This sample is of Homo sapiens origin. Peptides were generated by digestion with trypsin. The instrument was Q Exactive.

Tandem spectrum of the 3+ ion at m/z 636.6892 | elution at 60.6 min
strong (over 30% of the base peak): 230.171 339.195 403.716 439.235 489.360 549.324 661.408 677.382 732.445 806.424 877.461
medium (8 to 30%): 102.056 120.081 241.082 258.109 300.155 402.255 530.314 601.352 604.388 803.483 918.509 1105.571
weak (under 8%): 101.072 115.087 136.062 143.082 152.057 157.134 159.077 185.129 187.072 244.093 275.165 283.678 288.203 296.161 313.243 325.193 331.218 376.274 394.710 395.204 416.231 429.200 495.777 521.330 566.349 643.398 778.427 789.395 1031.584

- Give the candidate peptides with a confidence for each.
  [TMT6plex]-TAFQEALDAAGDK[TMT6plex]L
How sure: secure, 99%

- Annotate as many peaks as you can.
  489.360 y(2), 604.388 y(3), 661.408 y(4), 732.445 y(5), 803.483 y(6), 918.509 y(7), 1031.584 y(8), 331.218 b(1), 402.255 b(2), 549.324 b(3), 677.382 b(4), 806.424 b(5), 877.461 b(6), 1105.571 b(8), 643.398 y(4)-H2O, 789.395 b(5)-NH3, 521.330 a(3), 778.427 a(5), 115.087 internal AA-CO, 143.082 internal AA, 157.134 internal AL-CO, 159.077 internal DA-CO, 185.129 internal AL, 187.072 internal DA, 244.093 internal AGD, 258.109 internal QE, 300.155 internal ALD, 429.200 internal EALD, 530.314 internal GDK[TMT6plex], 601.352 internal AGDK[TMT6plex], 101.072 immonium Q, 102.056 immonium E, 120.081 immonium F, 230.171 whole tag

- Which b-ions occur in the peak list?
  b1, b2, b3, b4, b5, b6 and b8.